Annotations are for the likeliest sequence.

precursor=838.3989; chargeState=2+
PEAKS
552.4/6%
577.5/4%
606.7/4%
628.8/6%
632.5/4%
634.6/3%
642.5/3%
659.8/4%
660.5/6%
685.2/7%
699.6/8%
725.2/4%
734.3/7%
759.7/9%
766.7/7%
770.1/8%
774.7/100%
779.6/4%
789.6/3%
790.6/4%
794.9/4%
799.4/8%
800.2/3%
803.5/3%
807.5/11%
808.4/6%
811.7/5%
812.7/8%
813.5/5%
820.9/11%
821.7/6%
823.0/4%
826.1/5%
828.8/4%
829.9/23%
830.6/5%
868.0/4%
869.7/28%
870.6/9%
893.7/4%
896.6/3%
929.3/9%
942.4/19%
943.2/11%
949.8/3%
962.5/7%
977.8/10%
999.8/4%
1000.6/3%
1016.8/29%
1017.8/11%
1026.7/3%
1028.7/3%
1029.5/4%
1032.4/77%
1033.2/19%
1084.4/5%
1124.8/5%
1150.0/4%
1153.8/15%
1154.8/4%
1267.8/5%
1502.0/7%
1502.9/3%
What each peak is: {"1016.8": "y8", "869.7": "y7", "1153.8": "y9", "807.5": "b7", "1017.8": "y8 M+1", "977.8": "b9", "870.6": "y7 M+1", "699.6": "y5", "812.7": "y6", "1502.0": "b13", "766.7": "y12^2", "660.5": "b6", "552.4": "y4", "808.4": "b7 M+1", "1124.8": "b10", "813.5": "y6 M+1", "1267.8": "y10", "577.5": "y9^2", "779.6": "a7", "999.8": "y8-NH3", "632.5": "a6", "1154.8": "y9 M+1", "634.6": "y10^2", "789.6": "b7-H2O", "1502.9": "b13 M+1", "1000.6": "y8-NH3 M+1", "642.5": "b6-H2O"}
Top hit: SGYTNHFGLFYVDR
Certainty: 99%
Modifications: none
Bond coverage: 9 of 13
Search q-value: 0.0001
Source protein: beta-glucosidase (SELMODRAFT_151109, D8RYS2)
Observed mass: 1674.783 Da
Order taken from the database: S1-G2, Y3-T4, Y11-D13

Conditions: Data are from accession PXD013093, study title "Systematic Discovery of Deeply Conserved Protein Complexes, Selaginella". Material from Selaginella moellendorffii was analysed. Conditions of this sample: run type: fraction series; material: green tissue; extract: native protein extract, size exclusion chromatography; fraction: SEC fraction 26. Cleavage enzyme: trypsin. The instrument was Orbitrap Fusion Lumos. The fragment scans are low resolution (about ±0.5 m/z).